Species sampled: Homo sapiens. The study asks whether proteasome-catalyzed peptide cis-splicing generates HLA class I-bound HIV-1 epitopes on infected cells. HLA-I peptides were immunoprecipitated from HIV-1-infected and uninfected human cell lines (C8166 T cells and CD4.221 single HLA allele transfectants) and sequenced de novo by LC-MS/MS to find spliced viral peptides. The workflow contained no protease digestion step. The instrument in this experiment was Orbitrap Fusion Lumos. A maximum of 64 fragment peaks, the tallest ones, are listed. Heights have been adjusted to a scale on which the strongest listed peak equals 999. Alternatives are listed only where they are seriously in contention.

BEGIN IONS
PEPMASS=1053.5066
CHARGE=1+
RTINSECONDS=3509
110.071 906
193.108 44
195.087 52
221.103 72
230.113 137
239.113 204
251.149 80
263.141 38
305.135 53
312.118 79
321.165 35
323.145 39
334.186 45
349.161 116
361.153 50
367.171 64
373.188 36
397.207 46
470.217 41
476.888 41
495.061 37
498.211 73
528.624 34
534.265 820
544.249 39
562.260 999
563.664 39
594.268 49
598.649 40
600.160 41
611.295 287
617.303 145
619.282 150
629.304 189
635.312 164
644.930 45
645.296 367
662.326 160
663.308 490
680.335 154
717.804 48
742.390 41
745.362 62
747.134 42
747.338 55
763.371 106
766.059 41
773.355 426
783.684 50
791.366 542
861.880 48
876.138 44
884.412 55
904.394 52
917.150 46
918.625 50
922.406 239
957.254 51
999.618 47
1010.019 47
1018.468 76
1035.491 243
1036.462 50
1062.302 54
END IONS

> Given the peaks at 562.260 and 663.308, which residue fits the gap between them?
A residue mass of 101.048, that of threonine (T), matches the observed gap of 101.048.

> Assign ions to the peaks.
y2 +ML	263.141
y5 +HTQ	629.304
y6 +L	742.390
b3 +[Gln->pyro-Glu]-QEA	312.118
b5 +LH	562.260
b6 +T	663.308
b7 +Q	791.366
b8 +M	922.406
y3-H2O	373.188
y5-H2O	611.295
b5-H2O	544.249
b6-H2O	645.296
b7-H2O	773.355
b8-H2O	904.394
a5	534.265
a6	635.312
a7	763.371
prec-H2O	1035.491
int(HT-H2O)	221.103
int(TQ)	230.113
int(HT)	239.113
int(LH)	251.149
int(HTQ-H2O)	349.161
int(TQM)	361.153
int(HTQ)	367.171
int(HTQM)	498.211
imm. H	110.071

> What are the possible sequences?
[Gln->pyro-Glu]-QEALHTQML (very high)

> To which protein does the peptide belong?
Talin-1 (TLN1, Q9Y490), residues 1695 to 1703.

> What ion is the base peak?
The annotation at m/z 562.260 is b5, which stands for the first 5 residues (QEALH), charge 1+.

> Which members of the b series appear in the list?
b3, b5, b6, b7 and b8.